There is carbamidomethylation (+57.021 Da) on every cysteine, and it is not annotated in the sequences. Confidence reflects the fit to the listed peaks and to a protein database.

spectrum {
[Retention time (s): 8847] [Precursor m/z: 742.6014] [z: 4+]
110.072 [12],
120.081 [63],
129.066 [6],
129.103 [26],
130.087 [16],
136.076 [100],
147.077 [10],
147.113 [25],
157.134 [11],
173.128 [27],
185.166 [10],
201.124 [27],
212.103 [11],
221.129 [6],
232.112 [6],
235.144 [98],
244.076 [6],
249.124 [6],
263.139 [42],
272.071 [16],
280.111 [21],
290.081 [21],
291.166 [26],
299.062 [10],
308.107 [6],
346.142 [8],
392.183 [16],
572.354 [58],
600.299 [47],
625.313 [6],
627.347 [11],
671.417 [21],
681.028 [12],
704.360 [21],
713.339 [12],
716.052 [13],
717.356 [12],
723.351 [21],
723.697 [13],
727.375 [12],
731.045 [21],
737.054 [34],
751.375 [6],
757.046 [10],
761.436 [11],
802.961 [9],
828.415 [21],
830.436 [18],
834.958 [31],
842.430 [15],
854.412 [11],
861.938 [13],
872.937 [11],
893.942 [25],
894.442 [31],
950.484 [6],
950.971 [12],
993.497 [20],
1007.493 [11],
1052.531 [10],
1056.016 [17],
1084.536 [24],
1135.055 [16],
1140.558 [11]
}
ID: YVECFTGPNIMAMHTM[+15.9949]LINKPPDSGK
Estimated probability: 95%
Other candidates: none in contention
Modifications: oxidation on M16 | Monoisotopic mass: 2966.3799 Da | Backbone bonds with an ion: 14 of 25 | Taxon: Homo sapiens | Residues the ladder does not order: Y1-V2, C4-F5, A12-M13, H14-I18, N19-K20, P21-D23, S24-G25
Labelled peaks:
- H immonium, 110.072
- F immonium, 120.081
- y1-H2O, 129.103
- y1-NH3, 130.087
- Y immonium, 136.076
- y1, 147.113
- PN internal, 212.103
- FT-CO internal, 221.129
- a2, 235.144
- FT internal, 249.124
- b2, 263.139
- EC-H2O internal, 272.071
- CF-CO internal, 280.111
- EC internal, 290.081
- y3, 291.166
- CF internal, 308.107
- b3, 392.183
- y6, 600.299
- y19(3+), 704.360
- y20(3+), 723.351
- y13(2+), 727.375
- y21(3+), 757.046
- y15(2+), 828.415
- y8, 842.430
- y16-CH4SO(2+), 861.938
- y16(2+), 893.942
- y16(2+) isotope, 894.442
- y17(2+), 950.484
- y18(2+), 1007.493
- y20-CH4SO(2+), 1052.531
- y19(2+), 1056.016
- y20(2+), 1084.536
- y21(2+), 1135.055
Further peaks fit a co-eluting peptide: STSRDAVLYFSESLVPTARK [z=3] - y5 572.354, y6 671.417, b7 717.356, b8 830.436, b9 993.497

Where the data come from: The sample material stems from Homo sapiens. The digesting enzyme was trypsin. For these spectra the fragmentation method was HCD.